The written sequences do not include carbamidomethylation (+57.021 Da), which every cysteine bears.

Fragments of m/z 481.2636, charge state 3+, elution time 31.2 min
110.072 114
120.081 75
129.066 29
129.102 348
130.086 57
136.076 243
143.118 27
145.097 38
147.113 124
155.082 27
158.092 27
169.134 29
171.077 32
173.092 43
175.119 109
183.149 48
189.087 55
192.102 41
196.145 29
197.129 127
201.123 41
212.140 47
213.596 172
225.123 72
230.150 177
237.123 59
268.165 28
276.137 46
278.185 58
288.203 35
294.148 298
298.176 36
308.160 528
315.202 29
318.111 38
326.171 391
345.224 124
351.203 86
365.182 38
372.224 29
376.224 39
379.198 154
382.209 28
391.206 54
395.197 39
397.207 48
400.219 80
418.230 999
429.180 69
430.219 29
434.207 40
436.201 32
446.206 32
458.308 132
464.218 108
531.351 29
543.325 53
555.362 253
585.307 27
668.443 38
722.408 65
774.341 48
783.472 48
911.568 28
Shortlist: {"YTEHKDIPLGIR": "99%"}
PTMs: none
Elemental formula: C65H104N18O19
Monoisotopic mass: 1440.7725 Da
Error: -2.5 ppm
Explained intensity: 27%
Neutral mass: 1440.769 Da
Assignments:
m/z 326.171: int(DIP)
m/z 555.362: y5
m/z 136.076: imm. Y
m/z 458.308: y4
m/z 345.224: y3
m/z 110.072: imm. H
m/z 175.119: y1
m/z 237.123: a2
m/z 278.185: y5^2
m/z 783.472: y7
m/z 774.341: b6
m/z 668.443: y6
m/z 288.203: y2
m/z 911.568: y8
m/z 268.165: int(PLG)
m/z 158.092: y1-17

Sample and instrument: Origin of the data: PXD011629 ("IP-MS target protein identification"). Conditions of this sample: material: SDS-PAGE gel band of immunoprecipitate; treatment: immunoprecipitation with monoclonal antibody; extract: antibody pull-down, in-gel digest. Enzyme used for proteolysis: trypsin. The peptide ions were fragmented by HCD.